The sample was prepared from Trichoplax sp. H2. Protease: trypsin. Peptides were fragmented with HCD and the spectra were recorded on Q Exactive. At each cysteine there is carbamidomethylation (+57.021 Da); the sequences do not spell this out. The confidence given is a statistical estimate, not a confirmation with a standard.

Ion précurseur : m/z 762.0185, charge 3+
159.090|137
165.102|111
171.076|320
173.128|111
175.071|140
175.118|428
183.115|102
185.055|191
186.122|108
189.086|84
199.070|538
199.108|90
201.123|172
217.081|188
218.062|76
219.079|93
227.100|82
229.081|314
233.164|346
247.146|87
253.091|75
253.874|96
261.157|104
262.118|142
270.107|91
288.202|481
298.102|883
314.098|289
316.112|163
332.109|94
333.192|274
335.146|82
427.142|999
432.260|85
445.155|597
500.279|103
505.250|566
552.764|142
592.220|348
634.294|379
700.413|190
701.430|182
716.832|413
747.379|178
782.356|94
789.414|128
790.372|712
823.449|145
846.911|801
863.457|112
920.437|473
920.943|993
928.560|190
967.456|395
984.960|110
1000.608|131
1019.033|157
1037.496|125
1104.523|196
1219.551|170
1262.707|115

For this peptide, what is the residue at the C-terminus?
It is arginine (R).

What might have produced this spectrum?
[+42.0106]-ADSEFLFNVDHGYLEGLCR (near certain, 99%)

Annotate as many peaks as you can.
y1 175.118, y2 335.146, y4 505.250, y5 634.294, y6 747.379, y8 967.456, y9 1104.523, y9++ 552.764, y10 1219.551, y12++ 716.832, y13++ 790.372, y14++ 846.911, y15++ 920.437, y16++ 984.960, b2 229.081, b3 316.112, b4 445.155, b5 592.220, b3-H2O 298.102, b4-H2O 427.142, internal SE-CO 189.086, internal SE-H2O 199.070, internal SE 217.081, internal FL-CO 233.164, internal DH 253.091, internal FL 261.157, internal FN 262.118, internal DSE-H2O 314.098, internal DSE 332.109, y15++ M+1 920.943

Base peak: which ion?
m/z 427.142 is assigned as b4-H2O, that is, the first 4 residues (ADSE), charge 1+ after loss of water.

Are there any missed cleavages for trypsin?
No, none.